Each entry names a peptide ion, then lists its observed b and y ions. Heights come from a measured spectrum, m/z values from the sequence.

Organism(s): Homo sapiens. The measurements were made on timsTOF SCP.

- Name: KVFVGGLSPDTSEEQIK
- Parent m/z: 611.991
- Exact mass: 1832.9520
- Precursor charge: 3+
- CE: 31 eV
Mass|int (%)|label
260.197|69|y2
375.239|46|b3
394.737|87|b8^2+
417.714|49|y7^2+
443.263|57|b9^2+
474.307|39|b4
517.298|45|y4
523.754|85|y9^2+
531.329|58|b5
567.270|32|y10^2+
588.350|100|b6
646.341|32|y5
652.322|32|y12^2+
680.833|46|y13^2+
701.434|76|b7
733.373|49|y6
788.466|47|b8
834.420|32|y7
844.430|43|b16^2+
949.447|27|y8
1000.546|26|b10
1046.500|29|y9
1101.594|63|b11
1606.796|37|y15
//

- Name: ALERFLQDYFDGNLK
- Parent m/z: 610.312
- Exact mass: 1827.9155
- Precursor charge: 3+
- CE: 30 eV
Mass|int (%)|label
365.716|92|b6^2+
374.240|94|y3
428.714|87|y7^2+
429.745|99|b7^2+
431.261|68|y4
470.272|85|b4
487.259|85|b8^2+
546.288|96|y5
550.256|99|y9^2+
617.341|50|b5
693.357|100|y6
730.425|67|b6
822.904|87|y13^2+
856.420|76|y7
858.483|46|b7
879.446|76|y14^2+
971.447|81|y8
973.510|29|b8
1099.505|71|y9
//

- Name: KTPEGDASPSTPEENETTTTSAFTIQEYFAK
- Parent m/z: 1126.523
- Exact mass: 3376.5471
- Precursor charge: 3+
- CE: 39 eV
Mass|int (%)|label
365.218|5|y3
528.282|31|y4
628.294|59|b6
657.324|33|y5
699.331|56|b7
713.820|52|b14^2+
785.383|22|y6
786.363|27|b8
835.363|51|b16^2+
885.887|60|b17^2+
898.467|34|y7
999.515|27|y8
1037.458|58|b20^2+
1071.495|9|b11
1080.974|100|b21^2+
1116.493|41|b22^2+
1146.583|33|y9
1190.027|42|b23^2+
1204.561|38|y21^2+
1217.620|29|y10
1240.551|40|b24^2+
1297.591|46|b13
1304.652|24|y11
1340.119|40|y24^2+
1506.747|28|y13
1580.709|33|b29^2+
//

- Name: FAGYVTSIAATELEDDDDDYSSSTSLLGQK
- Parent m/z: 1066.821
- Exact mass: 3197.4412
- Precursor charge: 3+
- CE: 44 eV
Mass|int (%)|label
275.171|65|y2
332.193|20|y3
439.198|39|b4
445.277|52|y4
538.266|100|b5
558.361|64|y5
639.314|52|b6
645.393|67|y6
746.441|41|y7
833.473|31|y8
839.430|34|b8
910.467|35|b9
920.505|76|y9
981.504|6|b10
994.434|70|y18^2+
1007.537|64|y10
1082.552|45|b11
1170.600|45|y11
1180.517|62|y22^2+
1280.575|35|y24^2+
1324.678|29|b13
//

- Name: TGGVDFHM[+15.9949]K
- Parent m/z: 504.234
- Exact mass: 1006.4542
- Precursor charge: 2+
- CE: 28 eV
Mass|int (%)|label
431.207|100|y3
578.276|75|y4
693.302|52|y5
714.321|77|b7
792.371|62|y6
861.356|9|b8
906.414|54|y8
//

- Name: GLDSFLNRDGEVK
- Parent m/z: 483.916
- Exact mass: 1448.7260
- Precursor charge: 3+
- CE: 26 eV
Mass|int (%)|label
373.172|77|b4
465.754|100|y8^2+
547.272|88|y5
582.804|91|y10^2+
640.318|74|y11^2+
817.416|46|y7
1018.495|41|b9
1164.601|7|y10
//